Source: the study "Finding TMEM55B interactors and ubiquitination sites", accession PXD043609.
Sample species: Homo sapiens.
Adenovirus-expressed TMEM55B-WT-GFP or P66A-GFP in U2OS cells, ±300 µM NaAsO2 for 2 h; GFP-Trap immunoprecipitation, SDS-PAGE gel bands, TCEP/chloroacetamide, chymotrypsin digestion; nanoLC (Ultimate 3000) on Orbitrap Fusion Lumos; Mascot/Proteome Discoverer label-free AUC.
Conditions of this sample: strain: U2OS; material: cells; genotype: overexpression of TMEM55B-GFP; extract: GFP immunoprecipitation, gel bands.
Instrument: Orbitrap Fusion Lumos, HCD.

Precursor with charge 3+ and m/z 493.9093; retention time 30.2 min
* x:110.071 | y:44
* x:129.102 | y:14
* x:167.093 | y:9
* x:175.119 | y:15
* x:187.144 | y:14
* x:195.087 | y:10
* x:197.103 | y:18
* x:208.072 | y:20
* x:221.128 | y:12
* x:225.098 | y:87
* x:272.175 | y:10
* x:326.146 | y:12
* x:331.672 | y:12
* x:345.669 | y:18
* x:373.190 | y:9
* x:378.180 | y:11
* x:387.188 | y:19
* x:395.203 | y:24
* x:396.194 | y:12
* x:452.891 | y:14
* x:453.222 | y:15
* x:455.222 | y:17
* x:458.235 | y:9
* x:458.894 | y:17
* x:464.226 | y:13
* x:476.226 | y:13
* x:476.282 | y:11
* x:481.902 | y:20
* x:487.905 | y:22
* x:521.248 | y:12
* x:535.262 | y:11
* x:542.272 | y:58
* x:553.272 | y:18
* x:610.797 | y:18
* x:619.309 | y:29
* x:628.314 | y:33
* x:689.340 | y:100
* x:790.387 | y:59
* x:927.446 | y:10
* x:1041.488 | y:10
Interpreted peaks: 175.12 [y1 +R], 395.20 [y3 +YG], 542.27 [y4 +F], 689.34 [y5 +F], 790.39 [y6 +T], 927.45 [y7 +H], 464.23 [y7++], 1041.49 [y8 +N], 521.25 [y8++], 628.31 [y10++ +TL], 225.10 [b2 +SH], 326.15 [b3 +T], 553.27 [b5 +LN], 345.67 [b6++ +H], 396.19 [b7++ +T], 378.18 [y3-NH3], 455.22 [y7-H2O++], 619.31 [y10-H2O++], 535.26 [b5-H2O], 387.19 [b7-H2O++], 197.10 [a2], 487.91 [parent-H2O+++], 110.07 [immonium H]
Candidate sequences:
1. SHTLNHTFFYGR (confidence 0.99)
Bond coverage: 9 of 11
Taxon: Homo sapiens
Measured neutral mass: 1478.706 Da